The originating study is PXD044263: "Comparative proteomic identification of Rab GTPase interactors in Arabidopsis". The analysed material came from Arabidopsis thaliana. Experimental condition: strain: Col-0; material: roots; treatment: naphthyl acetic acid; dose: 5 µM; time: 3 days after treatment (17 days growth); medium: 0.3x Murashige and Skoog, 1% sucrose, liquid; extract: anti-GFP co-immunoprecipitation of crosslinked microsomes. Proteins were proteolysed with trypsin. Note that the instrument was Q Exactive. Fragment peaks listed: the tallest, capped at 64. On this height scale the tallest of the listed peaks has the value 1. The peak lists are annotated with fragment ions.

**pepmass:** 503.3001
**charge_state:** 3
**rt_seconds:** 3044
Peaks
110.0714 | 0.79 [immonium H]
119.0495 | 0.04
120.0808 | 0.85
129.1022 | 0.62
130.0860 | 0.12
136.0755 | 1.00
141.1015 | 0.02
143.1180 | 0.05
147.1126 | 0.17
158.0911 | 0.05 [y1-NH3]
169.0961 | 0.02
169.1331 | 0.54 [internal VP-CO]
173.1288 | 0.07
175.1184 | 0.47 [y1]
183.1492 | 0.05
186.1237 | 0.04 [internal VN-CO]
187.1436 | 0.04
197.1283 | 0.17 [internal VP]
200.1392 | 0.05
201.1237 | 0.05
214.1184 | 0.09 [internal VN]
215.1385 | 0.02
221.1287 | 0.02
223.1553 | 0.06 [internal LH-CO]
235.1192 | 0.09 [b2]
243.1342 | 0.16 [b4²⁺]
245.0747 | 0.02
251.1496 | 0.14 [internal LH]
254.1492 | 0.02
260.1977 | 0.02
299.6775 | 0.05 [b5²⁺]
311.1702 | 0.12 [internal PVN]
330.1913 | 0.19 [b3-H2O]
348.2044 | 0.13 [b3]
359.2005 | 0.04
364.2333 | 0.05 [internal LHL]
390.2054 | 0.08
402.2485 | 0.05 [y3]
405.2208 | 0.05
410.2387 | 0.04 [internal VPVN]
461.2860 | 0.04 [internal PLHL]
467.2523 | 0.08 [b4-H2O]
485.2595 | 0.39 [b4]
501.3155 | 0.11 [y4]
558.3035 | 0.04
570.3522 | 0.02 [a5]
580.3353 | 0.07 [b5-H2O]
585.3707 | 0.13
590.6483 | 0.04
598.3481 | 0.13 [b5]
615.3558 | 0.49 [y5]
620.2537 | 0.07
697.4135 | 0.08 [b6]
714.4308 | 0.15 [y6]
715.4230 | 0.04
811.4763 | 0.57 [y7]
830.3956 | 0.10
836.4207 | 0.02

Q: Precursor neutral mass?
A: 1506.878 Da; that is (m/z − 1.00728) times 3.

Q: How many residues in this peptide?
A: 13 amino acid residues.

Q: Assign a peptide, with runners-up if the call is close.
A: HPLHLVPVNVINR
Posterior probability: 99%
Other candidates: none

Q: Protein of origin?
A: Cytochrome P450 71B6 (CYP71B6, O65787), residues 489 to 501 (shared; other genes: 4).

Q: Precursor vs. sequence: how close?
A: Against the calculated m/z of 503.3000, the error is +0.1 ppm.

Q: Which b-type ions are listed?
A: b2, b3, b4, b5 and b6.

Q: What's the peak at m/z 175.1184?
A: The peak at m/z 175.1184 belongs to y1, i.e. the last residue (R), charge 1+.